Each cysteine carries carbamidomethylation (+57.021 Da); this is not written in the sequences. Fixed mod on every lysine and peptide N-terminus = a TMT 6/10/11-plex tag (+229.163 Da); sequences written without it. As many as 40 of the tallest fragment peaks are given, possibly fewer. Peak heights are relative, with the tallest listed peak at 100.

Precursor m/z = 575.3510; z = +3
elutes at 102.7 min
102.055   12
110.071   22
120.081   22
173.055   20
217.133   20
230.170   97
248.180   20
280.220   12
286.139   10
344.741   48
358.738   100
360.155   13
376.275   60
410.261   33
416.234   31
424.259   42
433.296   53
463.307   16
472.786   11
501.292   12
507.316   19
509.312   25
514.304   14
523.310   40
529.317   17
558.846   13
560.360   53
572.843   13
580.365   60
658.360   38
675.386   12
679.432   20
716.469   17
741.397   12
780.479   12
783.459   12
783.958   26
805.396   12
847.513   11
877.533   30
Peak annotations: y1 +K 376.275 | y2 +G 433.296 | y3 +F 580.365 | y4 +V 679.432 | y5 +T 780.479 | y6 +P 877.533 | b2 +KE 716.469 | b2++ 358.738 | b3 +M 847.513 | b3++ 424.259 | b4++ +P 472.786 | b5++ +T 523.310 | b6++ +V 572.843 | b5-H2O++ 514.304 | imm E 102.055 | imm F 120.081 | intact tag 230.170
Hits:
  KEMPTVFGK (prob. 0.99)
Molecular formula: C71[13C]12H137N14[15N]3O19S; Mass error: +0.0 ppm; Intensity explained: 55%; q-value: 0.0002; Protein match: EH domain-containing protein 2 (Ehd2, Q8BH64); Location: 316-324; Order not fixed by the main ion series: K1-E2

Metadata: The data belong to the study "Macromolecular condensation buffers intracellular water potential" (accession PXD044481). The sample is from Mus musculus. Conditions of this sample: material: primary lung fibroblasts; tmt channels: control, hypoosmotic, hyperosmotic, low temperature, high temperature (duplicates) mixed in one run. Protease used: trypsin. Instrument used: Q Exactive. Fragmentation used: HCD.